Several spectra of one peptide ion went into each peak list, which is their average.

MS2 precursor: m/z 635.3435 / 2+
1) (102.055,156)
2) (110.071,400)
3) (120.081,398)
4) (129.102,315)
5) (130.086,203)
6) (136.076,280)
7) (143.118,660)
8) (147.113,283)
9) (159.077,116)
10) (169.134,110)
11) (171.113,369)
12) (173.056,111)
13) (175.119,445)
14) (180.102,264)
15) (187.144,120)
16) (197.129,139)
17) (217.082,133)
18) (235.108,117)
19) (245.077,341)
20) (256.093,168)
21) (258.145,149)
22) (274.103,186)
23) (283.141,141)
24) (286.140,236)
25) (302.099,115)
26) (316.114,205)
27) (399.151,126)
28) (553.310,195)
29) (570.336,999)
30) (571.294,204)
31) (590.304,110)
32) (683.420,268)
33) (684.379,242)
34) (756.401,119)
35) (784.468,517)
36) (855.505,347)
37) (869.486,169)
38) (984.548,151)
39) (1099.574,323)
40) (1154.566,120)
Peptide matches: {"AVDEATLPANLR": "99%"}
Modifications: none; Elemental formula: C54H92N16O19; Calculated mass: 1268.6725 Da; Share of listed intensity explained: 56%; Bond coverage: 7 of 11; Protein match: Carbamoyl phosphate synthase small chain (carA, P0A6F1); Protein's organism: Escherichia coli
Fragment assignments: [(102.055, "Imm-E"), (143.118, "a2+"), (171.113, "b2+"), (175.119, "y1+"), (217.082, "internal-DE-CO"), (245.077, "internal-DE"), (258.145, "a3+"), (283.141, "internal-PAN"), (286.140, "b3+"), (316.114, "internal-DEA"), (553.310, "y5-NH3+"), (570.336, "y5+"), (683.420, "y6+"), (784.468, "y7+"), (855.505, "y8+"), (984.548, "y9+"), (1099.574, "y10+")]

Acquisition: Sample species: Escherichia coli. Spectra were acquired by HCD fragmentation.